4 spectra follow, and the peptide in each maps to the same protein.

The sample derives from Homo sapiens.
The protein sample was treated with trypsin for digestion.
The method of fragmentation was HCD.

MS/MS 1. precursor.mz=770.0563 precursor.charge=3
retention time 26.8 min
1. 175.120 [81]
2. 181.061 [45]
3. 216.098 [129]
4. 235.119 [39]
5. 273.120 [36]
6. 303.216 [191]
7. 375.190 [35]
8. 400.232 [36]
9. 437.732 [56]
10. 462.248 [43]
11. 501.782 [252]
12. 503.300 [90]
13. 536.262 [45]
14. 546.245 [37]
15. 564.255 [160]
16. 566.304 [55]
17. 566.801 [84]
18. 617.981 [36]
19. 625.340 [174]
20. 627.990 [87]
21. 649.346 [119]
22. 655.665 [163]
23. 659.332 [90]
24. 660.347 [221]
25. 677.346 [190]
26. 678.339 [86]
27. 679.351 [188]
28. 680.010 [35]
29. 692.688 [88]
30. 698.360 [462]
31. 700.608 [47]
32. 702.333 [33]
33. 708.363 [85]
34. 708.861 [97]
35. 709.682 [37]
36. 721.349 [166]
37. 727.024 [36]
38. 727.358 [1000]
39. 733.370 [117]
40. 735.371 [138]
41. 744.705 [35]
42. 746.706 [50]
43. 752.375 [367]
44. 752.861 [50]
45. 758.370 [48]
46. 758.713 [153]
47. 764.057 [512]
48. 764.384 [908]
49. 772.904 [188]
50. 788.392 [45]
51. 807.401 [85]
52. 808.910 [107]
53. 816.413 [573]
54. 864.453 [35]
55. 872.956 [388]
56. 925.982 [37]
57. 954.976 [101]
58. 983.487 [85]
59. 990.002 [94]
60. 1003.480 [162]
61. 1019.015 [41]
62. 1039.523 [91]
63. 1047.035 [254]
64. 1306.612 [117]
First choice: SQGGPHLSGAVGEEIRPSMN[Deamidated]RK (confidence 0.99)
Peak labels:
y2+ 303.216
y6+ 733.370
y8++ 501.782
y9++ 566.304
y11++ 659.332
y12++ 708.861
y14++ 772.904
y15++ 816.413
y16++ 872.956
y18++ 990.002
y19+++ 679.351
y20++ 1047.035
y20+++ 698.360
b2+ 216.098
b3+ 273.120
b6+ 564.255
b7+ 677.346
b14+ 1306.612
b16++ 788.392
b20++ 1003.480
y3-H2O+ 400.232
y15-H2O++ 807.401
y16-NH3++ 864.453
b6-H2O+ 546.245
a6+ 536.262
a7+ 649.346
parent-H2O+++ 764.057
parent-NH3+++ 764.384
internal PH 235.119

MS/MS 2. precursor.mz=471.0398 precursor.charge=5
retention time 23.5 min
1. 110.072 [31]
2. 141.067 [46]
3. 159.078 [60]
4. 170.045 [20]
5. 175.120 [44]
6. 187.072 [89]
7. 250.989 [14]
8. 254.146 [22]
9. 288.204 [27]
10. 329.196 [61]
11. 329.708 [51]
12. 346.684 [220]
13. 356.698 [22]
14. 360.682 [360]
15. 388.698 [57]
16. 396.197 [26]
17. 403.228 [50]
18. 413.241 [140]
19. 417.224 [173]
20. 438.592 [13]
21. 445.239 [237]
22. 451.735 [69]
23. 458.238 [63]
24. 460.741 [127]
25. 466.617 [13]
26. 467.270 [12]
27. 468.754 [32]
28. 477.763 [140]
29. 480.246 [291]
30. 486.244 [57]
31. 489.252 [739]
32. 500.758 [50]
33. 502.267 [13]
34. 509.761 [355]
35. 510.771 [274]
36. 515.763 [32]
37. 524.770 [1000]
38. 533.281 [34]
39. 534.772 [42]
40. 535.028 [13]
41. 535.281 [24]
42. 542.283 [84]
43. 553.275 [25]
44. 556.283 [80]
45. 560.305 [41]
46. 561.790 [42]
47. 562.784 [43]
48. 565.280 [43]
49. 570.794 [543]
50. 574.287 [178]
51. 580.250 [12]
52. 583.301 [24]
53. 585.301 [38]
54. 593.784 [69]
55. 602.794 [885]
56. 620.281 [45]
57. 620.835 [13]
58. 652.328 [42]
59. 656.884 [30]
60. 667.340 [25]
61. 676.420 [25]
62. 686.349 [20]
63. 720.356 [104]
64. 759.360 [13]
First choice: RSQGGPHLSGAVGEEIRPSM[Oxidation]NR (confidence 0.99)
Peak labels:
y1+ 175.120
y5+ 620.281
y6++ 388.698
y7++ 445.239
y8++ 509.761
y9++ 574.287
y10++ 602.794
y11++ 652.328
b5+ 486.244
b6+ 583.301
b7+ 720.356
b7++ 360.682
b8++ 417.224
b9++ 460.741
b10++ 489.252
b11++ 524.770
b14++ 667.340
y5-CH4SO+ 556.283
y6-NH3+ 759.360
y6-CH4SO++ 356.698
y7-CH4SO++ 413.241
y8-CH4SO++ 477.763
y8-H2O++ 500.758
y9-CH4SO++ 542.283
y10-CH4SO++ 570.794
y10-H2O++ 593.784
b9-H2O++ 451.735
b10-H2O++ 480.246
b11-H2O++ 515.763
parent-CH4SO^5 458.238
internal GE-CO 159.078
internal GE 187.072
H immonium 110.072

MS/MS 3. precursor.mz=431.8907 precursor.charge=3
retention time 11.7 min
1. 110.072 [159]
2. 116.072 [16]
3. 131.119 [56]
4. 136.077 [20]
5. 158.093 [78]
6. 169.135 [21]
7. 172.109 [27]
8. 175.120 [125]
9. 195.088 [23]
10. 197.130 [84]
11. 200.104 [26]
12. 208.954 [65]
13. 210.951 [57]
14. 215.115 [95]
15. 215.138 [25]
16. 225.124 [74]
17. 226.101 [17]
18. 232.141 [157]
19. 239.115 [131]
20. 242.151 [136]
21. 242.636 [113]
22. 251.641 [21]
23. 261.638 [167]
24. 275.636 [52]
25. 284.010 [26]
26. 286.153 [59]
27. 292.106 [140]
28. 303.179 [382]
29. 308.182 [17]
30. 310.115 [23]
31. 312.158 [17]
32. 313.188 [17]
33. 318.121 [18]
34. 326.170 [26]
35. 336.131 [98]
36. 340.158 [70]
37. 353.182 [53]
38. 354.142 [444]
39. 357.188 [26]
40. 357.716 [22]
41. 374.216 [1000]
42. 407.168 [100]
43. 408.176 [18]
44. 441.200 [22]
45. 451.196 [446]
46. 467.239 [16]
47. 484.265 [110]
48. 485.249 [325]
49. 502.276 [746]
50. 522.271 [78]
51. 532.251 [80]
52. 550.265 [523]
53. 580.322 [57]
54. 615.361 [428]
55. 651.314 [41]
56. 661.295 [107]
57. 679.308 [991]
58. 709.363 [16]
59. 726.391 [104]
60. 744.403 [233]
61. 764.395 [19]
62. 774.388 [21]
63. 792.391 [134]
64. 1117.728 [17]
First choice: HTDPVQ[Deamidated]LQAAGR (confidence 0.99)
Peak labels:
y1+ 175.120
y2+ 232.141
y3+ 303.179
y4+ 374.216
y5+ 502.276
y5++ 251.641
y6+ 615.361
y6++ 308.182
y7+ 744.403
b2+ 239.115
b3+ 354.142
b4+ 451.196
b4++ 226.101
b5+ 550.265
b5++ 275.636
b6+ 679.308
b6++ 340.158
b7+ 792.391
y1-NH3+ 158.093
y2-NH3+ 215.115
y3-NH3+ 286.153
y4-NH3+ 357.188
y5-NH3+ 485.249
b3-H2O+ 336.131
b5-H2O+ 532.251
b6-H2O+ 661.295
b7-H2O+ 774.388
a5+ 522.271
a6+ 651.314
a7+ 764.395
internal PV-CO 169.135
internal QA-CO 172.109
internal PV 197.130
internal QA 200.104
internal LQ 242.151
internal DPV 312.158
internal LQA 313.188
internal PVQ[Deamidated] 326.170
internal DPVQ[Deamidated] 441.200
H immonium 110.072

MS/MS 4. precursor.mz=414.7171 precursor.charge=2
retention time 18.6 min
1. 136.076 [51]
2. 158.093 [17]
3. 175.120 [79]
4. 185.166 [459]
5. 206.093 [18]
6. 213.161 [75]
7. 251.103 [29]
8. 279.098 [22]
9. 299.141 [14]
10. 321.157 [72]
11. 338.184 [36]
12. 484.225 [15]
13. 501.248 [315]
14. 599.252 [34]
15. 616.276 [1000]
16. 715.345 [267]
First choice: LVDYYR (confidence 0.99)
Peak labels:
y1+ 175.120
y2+ 338.184
y3+ 501.248
y4+ 616.276
y5+ 715.345
b2+ 213.161
y1-NH3+ 158.093
y2-NH3+ 321.157
y3-NH3+ 484.225
y4-NH3+ 599.252
a2+ 185.166
internal DY-CO 251.103
internal DY 279.098
Y immonium 136.076

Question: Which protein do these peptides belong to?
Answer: GRB2-related adapter protein 2 (GRAP2, O75791).

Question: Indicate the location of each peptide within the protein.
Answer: LVDYYR (128-133), RSQGGPHLSGAVGEEIRPSMNR (163-184), SQGGPHLSGAVGEEIRPSMNRK (164-185), HTDPVQLQAAGR (261-272).

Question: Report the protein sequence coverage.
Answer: Residues covered: 41; residues in the protein: 330; coverage: 12%.